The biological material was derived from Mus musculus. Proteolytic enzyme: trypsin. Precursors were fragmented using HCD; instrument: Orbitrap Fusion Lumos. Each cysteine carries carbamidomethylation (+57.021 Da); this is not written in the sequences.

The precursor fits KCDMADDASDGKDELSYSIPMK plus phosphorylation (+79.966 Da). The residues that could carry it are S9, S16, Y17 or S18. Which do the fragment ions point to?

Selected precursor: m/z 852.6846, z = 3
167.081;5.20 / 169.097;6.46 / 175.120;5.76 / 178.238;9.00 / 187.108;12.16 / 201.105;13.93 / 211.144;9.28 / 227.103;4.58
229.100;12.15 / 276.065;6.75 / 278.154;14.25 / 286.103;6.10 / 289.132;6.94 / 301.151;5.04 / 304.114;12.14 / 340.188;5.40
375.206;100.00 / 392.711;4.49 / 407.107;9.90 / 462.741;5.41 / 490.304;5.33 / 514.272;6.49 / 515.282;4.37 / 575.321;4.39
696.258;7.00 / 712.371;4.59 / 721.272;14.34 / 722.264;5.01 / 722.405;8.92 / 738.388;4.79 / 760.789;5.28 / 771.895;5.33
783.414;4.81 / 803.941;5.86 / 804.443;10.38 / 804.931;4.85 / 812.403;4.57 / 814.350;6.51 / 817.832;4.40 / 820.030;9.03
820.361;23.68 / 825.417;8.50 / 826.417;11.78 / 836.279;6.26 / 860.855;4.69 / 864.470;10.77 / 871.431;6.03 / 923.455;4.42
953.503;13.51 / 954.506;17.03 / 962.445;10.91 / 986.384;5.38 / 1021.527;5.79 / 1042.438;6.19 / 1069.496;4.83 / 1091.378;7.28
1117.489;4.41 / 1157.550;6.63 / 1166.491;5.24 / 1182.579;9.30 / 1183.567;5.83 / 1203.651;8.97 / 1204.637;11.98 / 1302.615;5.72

Site assignment: S9 (KCDMADDAS[+79.9663]DGKDELSYSIPMK). Localization to S9 is in line with y7 at 825.417 and y10 at 1182.579; localization to S16 is not. Take y6 at 738.388, y7 at 825.417 and y10 at 1182.579: this evidence fits S9 and not Y17. Ion(s) y6 at 738.388, y7 at 825.417 and y10 at 1182.579: match for S9, no match for S18.

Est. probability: 99%
Assignments:
- 278.154: y2
- 289.132: b2
- 301.151: internal DGK
- 375.206: y3
- 407.107: internal CDM
- 575.321: y5
- 696.258: b13-H3PO4(2+)
- 721.272: b6
- 738.388: y6
- 760.789: b14-H3PO4(2+)
- 820.030: parent-H3PO4(3+)
- 820.361: parent-H3PO4(3+) 13C
- 825.417: y7
- 836.279: b7
- 860.855: b16-H3PO4(2+)
- 962.445: y18-H3PO4(2+)
- 1042.438: b19-H3PO4(2+)
- 1091.378: b10-H3PO4
- 1182.579: y10